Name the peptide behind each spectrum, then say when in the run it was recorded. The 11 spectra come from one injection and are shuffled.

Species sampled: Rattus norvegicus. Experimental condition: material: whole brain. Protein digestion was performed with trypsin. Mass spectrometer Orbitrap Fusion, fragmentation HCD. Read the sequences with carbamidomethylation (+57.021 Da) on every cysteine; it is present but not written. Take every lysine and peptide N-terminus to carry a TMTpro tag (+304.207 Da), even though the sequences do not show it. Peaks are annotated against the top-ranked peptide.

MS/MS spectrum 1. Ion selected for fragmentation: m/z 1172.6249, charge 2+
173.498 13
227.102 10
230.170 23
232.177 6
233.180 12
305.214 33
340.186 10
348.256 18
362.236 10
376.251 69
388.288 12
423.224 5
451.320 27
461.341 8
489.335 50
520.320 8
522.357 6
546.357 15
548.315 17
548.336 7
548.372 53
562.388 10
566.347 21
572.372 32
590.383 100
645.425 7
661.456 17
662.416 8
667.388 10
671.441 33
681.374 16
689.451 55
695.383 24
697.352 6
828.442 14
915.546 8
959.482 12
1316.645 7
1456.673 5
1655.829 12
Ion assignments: 451.320 y1 +K, 548.372 y2 +P, 662.416 y3 +N, 362.236 b1 +G, 548.315 b2 +W, 695.383 b3 +F, 1456.673 b10, 681.374 y9-NH3^2, 520.320 a2, 667.388 a3, 305.214 whole tag
Best match: GWFPSSMTEEILNPK, confident, 99%
RT: 94.3 min

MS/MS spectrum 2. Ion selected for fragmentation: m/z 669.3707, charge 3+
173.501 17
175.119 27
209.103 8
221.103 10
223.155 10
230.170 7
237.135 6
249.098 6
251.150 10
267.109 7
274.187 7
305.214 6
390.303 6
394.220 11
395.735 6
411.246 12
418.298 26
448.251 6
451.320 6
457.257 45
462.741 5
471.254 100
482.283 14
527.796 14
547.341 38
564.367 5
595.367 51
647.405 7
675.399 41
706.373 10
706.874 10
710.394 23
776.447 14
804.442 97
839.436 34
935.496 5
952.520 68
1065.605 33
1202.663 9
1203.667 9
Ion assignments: 175.119 y1 +R, 274.187 y2 +V, 411.246 y3 +H, 482.283 y4 +A, 595.367 y5 +I, 710.394 y6 +D, 839.436 y7 +E, 952.520 y8 +L, 1065.605 y9 +L, 1202.663 y10 +H, 418.298 b1 +L, 547.341 b2 +E, 675.399 b3 +Q, 804.442 b4 +E, 471.254 b5^2 +H, 527.796 b6^2 +L, 706.373 b9^2 +LED, 394.220 y3-NH3, 935.496 y8-NH3, 462.741 b5-NH3^2, 390.303 a1, 647.405 a3, 776.447 a4, 209.103 AH internal, 223.155 HL-CO internal, 237.135 HV internal, 249.098 EH-H2O internal, 251.150 HL internal, 267.109 EH internal, 305.214 whole tag, 706.874 b9^2 13C, 1203.667 y10 13C
Best match: LEQEHLLEDIAHVR, confident, 99%
RT: 79.2 min

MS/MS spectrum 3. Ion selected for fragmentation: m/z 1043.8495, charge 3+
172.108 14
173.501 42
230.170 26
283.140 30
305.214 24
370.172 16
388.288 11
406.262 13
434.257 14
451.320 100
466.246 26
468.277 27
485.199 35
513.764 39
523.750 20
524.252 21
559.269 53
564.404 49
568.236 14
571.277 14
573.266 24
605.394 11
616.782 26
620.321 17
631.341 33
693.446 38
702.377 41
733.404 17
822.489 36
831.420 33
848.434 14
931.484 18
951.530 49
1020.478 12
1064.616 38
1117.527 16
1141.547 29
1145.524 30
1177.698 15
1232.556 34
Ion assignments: 451.320 y1 +K, 564.404 y2 +L, 693.446 y3 +E, 822.489 y4 +E, 951.530 y5 +E, 1064.616 y6 +L, 1177.698 y7 +L, 468.277 b1 +Y, 631.341 b2 +Y, 702.377 b3 +A, 831.420 b4 +E, 1141.547 y18-NH3^2, 1145.524 b7-CH4SO, 1232.556 b8-CH4SO, 283.140 PGQ internal, 370.172 SPGQ internal, 485.199 PGQSD internal, 305.214 whole tag
Best match: YYAEM[Oxidation]CASPGQSDTALLEEELK, confident, 99%
RT: 76.3 min

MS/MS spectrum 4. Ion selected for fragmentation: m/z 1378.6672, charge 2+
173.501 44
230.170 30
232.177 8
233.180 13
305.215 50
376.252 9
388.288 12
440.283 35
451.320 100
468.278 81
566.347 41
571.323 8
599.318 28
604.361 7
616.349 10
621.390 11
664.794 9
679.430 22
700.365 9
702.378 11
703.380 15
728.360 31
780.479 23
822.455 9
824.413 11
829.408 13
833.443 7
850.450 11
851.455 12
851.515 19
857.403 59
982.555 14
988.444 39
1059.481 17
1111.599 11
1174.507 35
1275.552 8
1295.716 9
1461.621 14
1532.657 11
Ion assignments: 451.320 y1 +K, 566.347 y2 +D, 679.430 y3 +L, 780.479 y4 +T, 851.515 y5 +A, 982.555 y6 +M, 1111.599 y7 +E, 1295.716 y9 +AI, 468.278 b1 +Y, 599.318 b2 +M, 728.360 b3 +E, 857.403 b4 +E, 988.444 b5 +M, 1059.481 b6 +A, 1174.507 b7 +D, 1275.552 b8 +T, 1461.621 b10 +AD, 1532.657 b11 +A, 440.283 a1, 571.323 a2, 700.365 a3, 829.408 a4, 305.215 whole tag
Best match: YMEEMADTADAIEMATLDK, confident, 99%
RT: 98.4 min

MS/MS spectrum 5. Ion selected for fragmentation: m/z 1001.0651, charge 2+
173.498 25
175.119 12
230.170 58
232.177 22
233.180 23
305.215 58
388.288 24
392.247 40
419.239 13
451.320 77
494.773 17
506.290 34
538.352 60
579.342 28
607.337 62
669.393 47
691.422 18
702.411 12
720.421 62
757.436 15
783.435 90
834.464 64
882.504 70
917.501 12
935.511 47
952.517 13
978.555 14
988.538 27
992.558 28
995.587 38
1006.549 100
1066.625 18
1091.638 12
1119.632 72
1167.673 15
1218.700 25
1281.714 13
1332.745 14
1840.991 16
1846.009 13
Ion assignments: 451.320 y1 +K, 538.352 y2 +S, 669.393 y3 +M, 783.435 y4 +N, 882.504 y5 +V, 995.587 y6 +I, 1066.625 y7 +A, 1167.673 y8 +T, 1281.714 y9 +N, 392.247 b1 +S, 506.290 b2 +N, 607.337 b3 +T, 720.421 b4 +L, 834.464 b5 +N, 935.511 b6 +T, 1006.549 b7 +A, 1119.632 b8 +I, 1218.700 b9 +V, 1332.745 b10 +N, 978.555 y6-NH3, 702.411 b4-H2O, 917.501 b6-H2O, 988.538 b7-H2O, 579.342 a3, 1091.638 a8, 992.558 prec-NH3^2, 305.215 whole tag
Best match: SNTLNTAIVNMSK, confident, 99%
RT: 68.9 min

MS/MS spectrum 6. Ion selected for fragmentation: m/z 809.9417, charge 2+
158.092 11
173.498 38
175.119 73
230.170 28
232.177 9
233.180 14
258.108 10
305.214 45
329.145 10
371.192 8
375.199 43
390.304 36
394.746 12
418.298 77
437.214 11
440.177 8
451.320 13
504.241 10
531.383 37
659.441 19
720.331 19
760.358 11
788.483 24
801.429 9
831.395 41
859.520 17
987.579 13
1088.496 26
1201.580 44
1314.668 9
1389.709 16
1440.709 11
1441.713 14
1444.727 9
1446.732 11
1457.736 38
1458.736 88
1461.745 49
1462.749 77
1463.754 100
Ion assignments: 175.119 y1 +R, 375.199 y3 +AE, 504.241 y4 +E, 760.358 y6 +QQ, 831.395 y7 +A, 1088.496 y9 +QE, 1201.580 y10 +I, 418.298 b1 +L, 531.383 b2 +I, 659.441 b3 +Q, 788.483 b4 +E, 859.520 b5 +A, 987.579 b6 +Q, 158.092 y1-NH3, 390.304 a1, 801.429 prec-NH3^2, 258.108 QE internal, 329.145 QEA internal, 371.192 IQE internal, 305.214 whole tag
Best match: LIQEAQQEAER, confident, 99%
RT: 50.3 min

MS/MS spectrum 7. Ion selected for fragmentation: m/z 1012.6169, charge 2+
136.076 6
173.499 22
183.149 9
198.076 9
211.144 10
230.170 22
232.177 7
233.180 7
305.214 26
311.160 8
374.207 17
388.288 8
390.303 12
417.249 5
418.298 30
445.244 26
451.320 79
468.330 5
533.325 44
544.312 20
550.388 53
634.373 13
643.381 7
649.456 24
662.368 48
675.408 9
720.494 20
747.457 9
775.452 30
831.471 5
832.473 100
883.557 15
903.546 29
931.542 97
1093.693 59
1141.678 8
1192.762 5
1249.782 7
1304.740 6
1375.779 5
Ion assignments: 451.320 y1 +K, 550.388 y2 +V, 649.456 y3 +V, 720.494 y4 +A, 883.557 y5 +Y, 1093.693 y7 +PL, 1192.762 y8 +V, 1249.782 y9 +G, 418.298 b1 +L, 533.325 b2 +D, 662.368 b3 +E, 775.452 b4 +L, 832.473 b5 +G, 931.542 b6 +V, 1141.678 b8 +PL, 1304.740 b9 +Y, 1375.779 b10 +A, 390.303 a1, 634.373 a3, 747.457 a4, 903.546 a6, 183.149 PL-CO internal, 211.144 PL internal, 374.207 PLY internal, 445.244 PLYA internal, 544.312 PLYAV internal, 643.381 PLYAVV internal, 136.076 imm. Y, 305.214 whole tag
Best match: LDELGVPLYAVVK, confident, 99%
RT: 95.8 min

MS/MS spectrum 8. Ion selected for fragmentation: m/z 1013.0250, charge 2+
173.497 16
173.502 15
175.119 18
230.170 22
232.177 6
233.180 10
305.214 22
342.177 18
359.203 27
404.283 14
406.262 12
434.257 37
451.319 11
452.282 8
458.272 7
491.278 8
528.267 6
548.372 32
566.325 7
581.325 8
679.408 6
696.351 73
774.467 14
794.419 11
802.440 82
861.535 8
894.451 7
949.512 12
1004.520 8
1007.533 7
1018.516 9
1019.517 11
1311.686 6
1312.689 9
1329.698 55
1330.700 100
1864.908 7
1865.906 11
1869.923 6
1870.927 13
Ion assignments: 175.119 y1 +R, 359.203 y3 +PS, 458.272 y4 +V, 802.440 y8, 1018.516 y10 +TD, 1329.698 y13 +PTI, 434.257 b1 +E, 581.325 b2 +F, 696.351 b3 +D, 894.451 b5 +PT, 1007.533 b6 +I, 342.177 y3-NH3, 1311.686 y13-H2O, 406.262 a1, 1004.520 prec-NH3^2, 528.267 PTITD internal, 305.214 whole tag, 1019.517 y10 13C, 1312.689 y13-H2O 13C
Best match: EFDPTITDGSLSVPSR, confident, 99%
RT: 69.7 min

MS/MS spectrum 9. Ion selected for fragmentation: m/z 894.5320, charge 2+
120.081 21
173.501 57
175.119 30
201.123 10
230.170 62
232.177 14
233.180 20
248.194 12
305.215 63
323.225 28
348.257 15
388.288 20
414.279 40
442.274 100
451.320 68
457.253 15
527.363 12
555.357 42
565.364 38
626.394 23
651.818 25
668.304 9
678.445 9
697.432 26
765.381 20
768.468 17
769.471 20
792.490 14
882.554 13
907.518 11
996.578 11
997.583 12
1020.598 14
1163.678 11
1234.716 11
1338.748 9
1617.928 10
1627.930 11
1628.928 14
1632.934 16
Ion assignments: 451.320 y1 +K, 565.364 y2 +N, 678.445 y3 +L, 792.490 y4 +N, 907.518 y5 +D, 1020.598 y6 +L, 442.274 b1 +H, 555.357 b2 +L, 626.394 b3 +A, 697.432 b4 +A, 768.468 b5 +A, 996.578 b7 +LD, 414.279 a1, 527.363 a2, 305.215 whole tag, 997.583 b7 13C
Best match: HLAAALDNLNK, confident, 99%
RT: 58.9 min

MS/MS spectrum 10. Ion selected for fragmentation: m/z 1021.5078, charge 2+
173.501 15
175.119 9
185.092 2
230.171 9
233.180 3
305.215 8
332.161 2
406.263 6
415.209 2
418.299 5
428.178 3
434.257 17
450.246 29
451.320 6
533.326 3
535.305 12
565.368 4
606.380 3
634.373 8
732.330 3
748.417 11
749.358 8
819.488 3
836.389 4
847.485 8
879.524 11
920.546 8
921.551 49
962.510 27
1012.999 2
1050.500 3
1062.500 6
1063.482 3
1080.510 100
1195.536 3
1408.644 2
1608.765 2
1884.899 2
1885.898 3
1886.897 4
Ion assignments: 175.119 y1 +R, 450.246 y3 +QF, 749.358 y6 +PSD, 836.389 y7 +S, 1080.510 y9 +PF, 1195.536 y10 +D, 1408.644 y12 +NV, 1608.765 y14 +TV, 434.257 b1 +E, 535.305 b2 +T, 634.373 b3 +V, 748.417 b4 +N, 847.485 b5 +V, 962.510 b6 +D, 732.330 y6-NH3, 1062.500 y9-H2O, 1063.482 y9-NH3, 406.263 a1, 606.380 a3, 819.488 a5, 1012.999 prec-NH3^2, 185.092 SP internal, 332.161 PFS internal, 428.178 PSDQ internal, 305.215 whole tag
Best match: ETVNVDPFSPSDQFR, confident, 99%
RT: 72.8 min

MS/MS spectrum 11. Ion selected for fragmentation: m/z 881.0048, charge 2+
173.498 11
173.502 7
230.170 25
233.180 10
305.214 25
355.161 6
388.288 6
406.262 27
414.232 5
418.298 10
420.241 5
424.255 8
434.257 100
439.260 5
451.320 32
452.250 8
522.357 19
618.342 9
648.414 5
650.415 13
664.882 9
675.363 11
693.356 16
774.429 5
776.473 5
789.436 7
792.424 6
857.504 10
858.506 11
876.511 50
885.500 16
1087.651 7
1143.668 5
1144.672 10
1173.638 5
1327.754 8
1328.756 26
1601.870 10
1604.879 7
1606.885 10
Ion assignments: 451.320 y1 +K, 522.357 y2 +A, 650.415 y3 +Q, 876.511 y5 +PE, 1143.668 y8 +GPL, 1327.754 y10 +PS, 434.257 b1 +E, 618.342 b3 +PS, 675.363 b4 +G, 885.500 b6 +PL, 858.506 y5-H2O, 406.262 a1, 857.504 a6, 355.161 PEQ internal, 452.250 PSGPL internal, 305.214 whole tag
Best match: EPSGPLPEQAK, confident, 99%
RT: 36.6 min